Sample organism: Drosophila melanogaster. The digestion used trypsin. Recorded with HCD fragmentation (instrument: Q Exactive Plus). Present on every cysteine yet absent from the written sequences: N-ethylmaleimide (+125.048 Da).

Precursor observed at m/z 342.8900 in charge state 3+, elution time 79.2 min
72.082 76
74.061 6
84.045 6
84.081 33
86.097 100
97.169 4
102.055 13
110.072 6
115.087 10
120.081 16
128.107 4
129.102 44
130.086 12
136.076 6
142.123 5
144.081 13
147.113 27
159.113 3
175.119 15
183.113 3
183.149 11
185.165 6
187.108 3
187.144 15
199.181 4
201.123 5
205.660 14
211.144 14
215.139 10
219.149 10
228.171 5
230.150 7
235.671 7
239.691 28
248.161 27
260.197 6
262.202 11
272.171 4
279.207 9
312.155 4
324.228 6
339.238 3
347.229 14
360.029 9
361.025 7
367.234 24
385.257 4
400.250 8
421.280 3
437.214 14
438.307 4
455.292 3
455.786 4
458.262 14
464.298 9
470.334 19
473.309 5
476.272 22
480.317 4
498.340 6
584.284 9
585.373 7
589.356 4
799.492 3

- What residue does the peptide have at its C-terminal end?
  K = lysine.

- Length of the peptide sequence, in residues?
  Its length is 9 residues.

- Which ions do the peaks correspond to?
  147.113 [y(1) +K]; 74.061 [y(1)^2]; 248.161 [y(2) +T]; 347.229 [y(3) +V]; 476.272 [y(4) +E]; 589.356 [y(5) +L]; 799.492 [y(7) +PL]; 400.250 [y(7)^2]; 464.298 [y(8)^2 +K]; 228.171 [b(2) +VK]; 438.307 [b(4) +PL]; 129.102 [y(1)-H2O]; 130.086 [y(1)-NH3]; 230.150 [y(2)-H2O]; 458.262 [y(4)-H2O]; 455.292 [y(8)-H2O^2]; 455.786 [y(8)-NH3^2]; 211.144 [b(2)-NH3]; 421.280 [b(4)-NH3]; 183.113 [internal VT-H2O]; 201.123 [internal VT]; 324.228 [internal PLL]; 339.238 [internal KPL]; 72.082 [immonium V]; 84.045 [immonium E-H2O]; 84.081 [immonium K-NH3]; 86.097 [immonium L/I]; 102.055 [immonium E]

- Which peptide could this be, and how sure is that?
  VKPLLEVTK 0.99

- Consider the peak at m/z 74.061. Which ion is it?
  m/z 74.061 is y(1)^2: the last residue (K), charge 2+.

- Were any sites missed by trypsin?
  No.

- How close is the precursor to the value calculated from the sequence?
  The error is -0.3 ppm, given a calculated m/z of 342.8901.

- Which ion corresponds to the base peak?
  Peak m/z 86.097 -> immonium L/I: the immonium ion of leucine or isoleucine.